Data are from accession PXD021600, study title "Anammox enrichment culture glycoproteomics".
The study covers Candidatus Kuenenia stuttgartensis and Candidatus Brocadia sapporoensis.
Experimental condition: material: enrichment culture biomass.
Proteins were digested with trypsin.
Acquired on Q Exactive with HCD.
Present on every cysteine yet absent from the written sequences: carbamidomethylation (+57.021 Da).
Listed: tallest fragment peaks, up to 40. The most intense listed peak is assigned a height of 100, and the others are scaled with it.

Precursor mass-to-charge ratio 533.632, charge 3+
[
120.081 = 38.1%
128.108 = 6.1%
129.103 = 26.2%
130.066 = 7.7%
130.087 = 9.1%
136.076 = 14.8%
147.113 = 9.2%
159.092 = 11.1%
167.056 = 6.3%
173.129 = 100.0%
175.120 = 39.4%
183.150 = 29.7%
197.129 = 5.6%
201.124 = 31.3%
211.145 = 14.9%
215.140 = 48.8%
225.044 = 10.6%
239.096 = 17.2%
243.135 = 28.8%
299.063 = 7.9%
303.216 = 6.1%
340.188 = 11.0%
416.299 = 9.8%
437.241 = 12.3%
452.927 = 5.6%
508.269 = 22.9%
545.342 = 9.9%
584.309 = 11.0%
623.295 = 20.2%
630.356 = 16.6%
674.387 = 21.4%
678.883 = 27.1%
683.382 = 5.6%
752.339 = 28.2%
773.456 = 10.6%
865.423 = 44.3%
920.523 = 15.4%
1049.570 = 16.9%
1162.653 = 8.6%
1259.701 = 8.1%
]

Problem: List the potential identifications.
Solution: IEPPLEFVEELKR, 99%

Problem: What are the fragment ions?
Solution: 175.120 y_1 | 303.216 y_2 | 416.299 y_3 | 545.342 y_4 | 674.387 y_5 | 773.456 y_6 | 920.523 y_7 | 1049.570 y_8 | 1162.653 y_9 | 1259.701 y_10 | 630.356 y_10++ | 678.883 y_11++ | 452.927 y_11+++ | 243.135 b_2 | 340.188 b_3 | 437.241 b_4 | 215.140 a_2 | 183.150 internal-PL-CO | 211.145 internal-PL | 584.309 internal-PPLEF | 683.382 internal-PPLEFV | 120.081 Imm-F
Looks chimeric with: SIIEDFWR [z=2] - 201.124 b_2 | 508.269 y_3 | 623.295 y_4 | 752.339 y_5 | 865.423 y_6